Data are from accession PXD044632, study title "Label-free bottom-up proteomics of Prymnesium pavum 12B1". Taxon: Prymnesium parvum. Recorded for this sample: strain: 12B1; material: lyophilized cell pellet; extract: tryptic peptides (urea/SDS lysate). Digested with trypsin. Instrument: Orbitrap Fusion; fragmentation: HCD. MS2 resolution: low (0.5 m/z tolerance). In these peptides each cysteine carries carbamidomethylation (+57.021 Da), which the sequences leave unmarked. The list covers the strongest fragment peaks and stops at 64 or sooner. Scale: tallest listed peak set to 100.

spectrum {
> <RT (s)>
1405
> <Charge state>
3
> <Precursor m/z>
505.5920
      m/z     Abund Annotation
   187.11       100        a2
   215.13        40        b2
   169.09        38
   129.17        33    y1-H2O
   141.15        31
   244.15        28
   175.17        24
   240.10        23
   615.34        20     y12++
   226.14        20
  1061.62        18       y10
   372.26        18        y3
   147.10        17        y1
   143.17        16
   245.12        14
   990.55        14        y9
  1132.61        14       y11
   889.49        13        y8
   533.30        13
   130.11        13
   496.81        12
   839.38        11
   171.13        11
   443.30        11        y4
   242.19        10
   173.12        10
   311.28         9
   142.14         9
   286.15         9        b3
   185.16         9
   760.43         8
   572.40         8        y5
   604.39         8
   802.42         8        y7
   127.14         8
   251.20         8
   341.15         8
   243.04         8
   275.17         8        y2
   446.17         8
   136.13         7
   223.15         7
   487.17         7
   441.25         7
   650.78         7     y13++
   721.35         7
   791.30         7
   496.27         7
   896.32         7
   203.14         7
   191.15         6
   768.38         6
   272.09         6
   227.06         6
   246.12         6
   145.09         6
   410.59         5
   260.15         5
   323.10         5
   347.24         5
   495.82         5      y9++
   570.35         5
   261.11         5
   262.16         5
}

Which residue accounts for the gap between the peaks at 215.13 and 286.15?
Delta = 71.02; match: alanine (A) (residue mass 71.04).

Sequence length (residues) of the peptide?
Peptide length = 15 residues.

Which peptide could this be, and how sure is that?
DVAPAATSTEEAPKK 0.99

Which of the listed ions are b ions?
b2 and b3.

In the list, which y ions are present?
y1, y2, y3, y4, y5, y7, y8, y9, y10, y11, y12 and y13.

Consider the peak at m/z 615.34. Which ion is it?
The peak at m/z 615.34 is y12++: the last 12 residues (PAATSTEEAPKK), charge 2+.